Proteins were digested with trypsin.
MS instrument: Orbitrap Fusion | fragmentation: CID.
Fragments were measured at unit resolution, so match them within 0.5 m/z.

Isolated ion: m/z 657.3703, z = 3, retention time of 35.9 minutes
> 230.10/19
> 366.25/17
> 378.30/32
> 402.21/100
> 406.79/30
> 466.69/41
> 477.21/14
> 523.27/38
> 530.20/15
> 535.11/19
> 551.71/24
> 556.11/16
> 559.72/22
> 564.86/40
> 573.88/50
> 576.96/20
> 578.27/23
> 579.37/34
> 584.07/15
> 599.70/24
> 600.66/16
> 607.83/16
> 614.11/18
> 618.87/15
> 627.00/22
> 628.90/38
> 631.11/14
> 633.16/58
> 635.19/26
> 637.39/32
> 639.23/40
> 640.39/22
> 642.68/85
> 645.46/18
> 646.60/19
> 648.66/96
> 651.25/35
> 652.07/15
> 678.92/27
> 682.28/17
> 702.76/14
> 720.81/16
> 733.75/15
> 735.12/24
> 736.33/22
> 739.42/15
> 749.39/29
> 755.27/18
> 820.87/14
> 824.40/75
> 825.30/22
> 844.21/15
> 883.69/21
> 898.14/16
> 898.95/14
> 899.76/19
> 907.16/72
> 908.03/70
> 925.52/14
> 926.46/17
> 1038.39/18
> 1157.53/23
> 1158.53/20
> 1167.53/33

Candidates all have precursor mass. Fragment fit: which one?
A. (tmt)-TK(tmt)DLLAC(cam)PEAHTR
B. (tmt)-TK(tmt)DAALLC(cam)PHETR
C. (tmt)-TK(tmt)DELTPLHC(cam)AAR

Choice C ((tmt)-TK(tmt)DELTPLHC(cam)AAR).

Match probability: 0.99
Peak identities:
y_4 477.21
y_7 824.40
y_8 925.52
y_9 1038.39
y_10 1167.53
y_12^2 820.87
b_3^2 402.21
b_4^2 466.69
b_5^2 523.27
b_6^2 573.88
b_8^2 678.92
b_6-H2O^2 564.86
y_5 or b_7-NH3^2 614.11
y_7 M+1 825.30